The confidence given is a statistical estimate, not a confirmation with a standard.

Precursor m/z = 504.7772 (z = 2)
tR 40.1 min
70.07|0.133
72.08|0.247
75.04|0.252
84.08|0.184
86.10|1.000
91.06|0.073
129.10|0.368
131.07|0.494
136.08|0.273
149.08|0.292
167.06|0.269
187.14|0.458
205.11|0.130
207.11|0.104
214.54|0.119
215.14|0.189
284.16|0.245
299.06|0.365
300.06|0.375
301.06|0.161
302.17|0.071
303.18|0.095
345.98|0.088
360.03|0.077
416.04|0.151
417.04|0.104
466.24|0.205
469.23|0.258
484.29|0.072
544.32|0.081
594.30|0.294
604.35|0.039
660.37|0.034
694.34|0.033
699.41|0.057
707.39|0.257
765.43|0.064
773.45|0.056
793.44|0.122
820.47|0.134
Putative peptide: STLLQYGAR
Conf.: secure
Modifications: none | Matched intensity: 32% | Bond coverage: 5 of 8 | Organism: Plasmodium falciparum
Fragment ions:
  86.10 immonium L/I
  594.30 y5
  136.08 immonium Y
  707.39 y6
  284.16 b3-H2O
  466.24 y4
  820.47 y7
  303.18 y3
  302.17 b3

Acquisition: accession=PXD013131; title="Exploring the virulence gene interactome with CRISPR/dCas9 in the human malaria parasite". Biological source: Plasmodium falciparum 3D7. The sample: strain: 3D7. The proteins had been digested by trypsin. Fragment spectra were generated by HCD and measured on Q Exactive HF-X.